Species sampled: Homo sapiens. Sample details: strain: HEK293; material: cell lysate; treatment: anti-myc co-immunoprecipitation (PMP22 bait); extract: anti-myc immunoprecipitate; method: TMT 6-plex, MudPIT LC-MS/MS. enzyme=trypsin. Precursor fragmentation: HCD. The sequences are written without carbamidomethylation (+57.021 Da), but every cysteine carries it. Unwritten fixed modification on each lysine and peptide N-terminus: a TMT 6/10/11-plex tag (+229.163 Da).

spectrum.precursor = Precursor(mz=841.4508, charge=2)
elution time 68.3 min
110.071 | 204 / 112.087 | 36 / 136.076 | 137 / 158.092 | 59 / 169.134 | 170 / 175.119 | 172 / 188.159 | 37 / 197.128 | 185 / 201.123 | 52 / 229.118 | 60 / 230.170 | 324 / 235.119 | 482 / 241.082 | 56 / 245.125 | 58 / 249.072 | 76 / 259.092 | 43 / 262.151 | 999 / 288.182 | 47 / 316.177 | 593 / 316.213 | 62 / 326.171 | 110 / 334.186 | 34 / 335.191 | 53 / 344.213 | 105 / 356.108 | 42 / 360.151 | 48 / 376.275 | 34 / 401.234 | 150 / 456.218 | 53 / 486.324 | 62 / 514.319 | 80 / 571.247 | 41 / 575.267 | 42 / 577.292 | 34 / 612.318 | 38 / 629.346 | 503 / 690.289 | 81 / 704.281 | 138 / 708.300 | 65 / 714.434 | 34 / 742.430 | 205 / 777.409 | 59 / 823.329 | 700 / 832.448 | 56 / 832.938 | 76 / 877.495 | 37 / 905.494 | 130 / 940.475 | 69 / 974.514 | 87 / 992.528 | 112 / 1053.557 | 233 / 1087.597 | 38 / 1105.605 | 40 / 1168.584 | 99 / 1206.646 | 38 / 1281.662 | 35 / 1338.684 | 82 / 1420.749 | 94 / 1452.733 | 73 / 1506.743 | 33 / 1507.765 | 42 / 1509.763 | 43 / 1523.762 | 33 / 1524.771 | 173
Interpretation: NGIDIYSLTVDSR
Assignment confidence: 99%
Other contenders: none in contention
Precursor mass error: -0.9 ppm
Protein: Inter-alpha-trypsin inhibitor heavy chain H4 (ITIH4, Q14624)
Position in protein: 31-43
Taxon: Homo sapiens
Order taken from the database: V10-D11
Ion assignments: y1 175.119, y2 262.151, y5 577.292, y7 777.409, y8 940.475, y9 1053.557, y10 1168.584, y11 1281.662, y12 1338.684, b1 344.213, b2 401.234, b3 514.319, b4 629.346, b5 742.430, b6 905.494, b7 992.528, b8 1105.605, b9 1206.646, b11 1420.749, y1-NH3 158.092, y2-NH3 245.125, y3-NH3 360.151, b4-NH3 612.318, b7-H2O 974.514, b8-H2O 1087.597, a3 486.324, a5 714.434, a6 877.495, parent-H2O 2+ 832.448, parent-NH3 2+ 832.938, internal-SL 201.123, internal-ID 229.118, Imm-R-NH3 112.087, Imm-Y 136.076, intact tag 230.170